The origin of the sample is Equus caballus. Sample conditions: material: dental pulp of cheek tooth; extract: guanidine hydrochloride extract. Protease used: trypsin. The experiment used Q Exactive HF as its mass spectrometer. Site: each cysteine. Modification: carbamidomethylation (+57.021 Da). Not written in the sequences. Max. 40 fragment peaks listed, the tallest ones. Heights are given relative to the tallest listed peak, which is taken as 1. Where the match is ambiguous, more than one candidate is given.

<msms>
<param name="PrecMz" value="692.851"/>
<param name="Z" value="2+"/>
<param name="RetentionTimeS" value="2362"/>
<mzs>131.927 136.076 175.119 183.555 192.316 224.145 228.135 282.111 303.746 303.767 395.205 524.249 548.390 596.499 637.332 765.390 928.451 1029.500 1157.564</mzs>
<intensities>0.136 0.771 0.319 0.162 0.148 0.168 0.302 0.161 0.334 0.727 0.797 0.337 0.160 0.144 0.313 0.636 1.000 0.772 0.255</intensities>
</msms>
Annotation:
175.119,y1 +R
395.205,y3 +YG
524.249,y4 +E
637.332,y5 +L
765.390,y6 +Q
928.451,y7 +Y
1029.500,y8 +T
1157.564,y9 +Q
228.135,b2 +IN
136.076,imm. Y
Sequence: INQTYQLEYGR
How sure: firm, 99%
Mods: none
Molecular formula: C61H93N17O20
Explained intensity: 72%